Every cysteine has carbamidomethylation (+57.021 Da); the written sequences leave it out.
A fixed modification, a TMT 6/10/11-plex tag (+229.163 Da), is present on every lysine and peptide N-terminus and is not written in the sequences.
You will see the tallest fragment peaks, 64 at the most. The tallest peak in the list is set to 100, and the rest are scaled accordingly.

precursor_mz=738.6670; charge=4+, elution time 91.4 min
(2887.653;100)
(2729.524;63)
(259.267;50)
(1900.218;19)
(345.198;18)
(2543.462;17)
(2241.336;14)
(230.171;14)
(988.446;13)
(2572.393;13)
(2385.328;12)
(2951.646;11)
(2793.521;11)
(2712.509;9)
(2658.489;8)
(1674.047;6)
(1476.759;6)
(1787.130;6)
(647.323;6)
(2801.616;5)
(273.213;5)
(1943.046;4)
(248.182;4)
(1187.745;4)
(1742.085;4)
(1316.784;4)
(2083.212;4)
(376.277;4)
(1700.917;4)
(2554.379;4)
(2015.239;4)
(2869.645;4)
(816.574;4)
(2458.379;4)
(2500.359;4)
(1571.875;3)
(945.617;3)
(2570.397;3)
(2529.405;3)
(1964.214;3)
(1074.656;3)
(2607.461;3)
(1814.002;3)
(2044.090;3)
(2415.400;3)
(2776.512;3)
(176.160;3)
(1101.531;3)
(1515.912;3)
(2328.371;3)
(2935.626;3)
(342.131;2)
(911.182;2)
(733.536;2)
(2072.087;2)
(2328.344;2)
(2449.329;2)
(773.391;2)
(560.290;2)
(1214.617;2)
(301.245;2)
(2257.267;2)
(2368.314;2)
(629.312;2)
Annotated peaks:
y1 +K: 376.277
y2 +K: 733.536
y10: 1964.214
y17: 2607.461
b1 +N[Deamidated]: 345.198
b4 +GAS: 560.290
b5 +S: 647.323
b8 +PED: 988.446
b9 +I: 1101.531
b10 +I: 1214.617
b11 +K: 1571.875
b12 +E: 1700.917
b13 +L: 1814.002
b14 +E: 1943.046
b15 +E: 2072.087
y3-CH4SO: 816.574
y4-CH4SO: 945.617
y5-CH4SO: 1074.656
y6-CH4SO: 1187.745
y7-CH4SO: 1316.784
y8-CH4SO: 1674.047
y9-CH4SO: 1787.130
y10-CH4SO: 1900.218
y11-CH4SO: 2015.239
y13-CH4SO: 2241.336
y14-CH4SO: 2328.371
y15-CH4SO: 2415.400
y17-CH4SO: 2543.462
b5-H2O: 629.312
a15: 2044.090
parent: 2951.646
cleaved tag: 230.171
First choice: N[Deamidated]GASSPEDIIKELEEM[Oxidation]KK, probability 90%
Elemental formula: C117[13C]16H223N25[15N]4O42S
Calculated monoisotopic mass: 2950.6344 Da
Error: +1.5 ppm
Matched intensity: 36%
Cleavages seen: 13 of 17
Protein's organism: Bacillus subtilis
Stretches of unproven order: G2-S4, P6-D8

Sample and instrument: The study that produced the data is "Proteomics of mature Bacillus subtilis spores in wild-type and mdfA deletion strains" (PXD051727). The material is from Bacillus subtilis PY79. Sample details: strain: PY79; material: mature spores; extract: high pH reversed-phase peptide fraction; fraction: 3. The protein sample was treated with trypsin for digestion. The mass spectrometer was Orbitrap Fusion.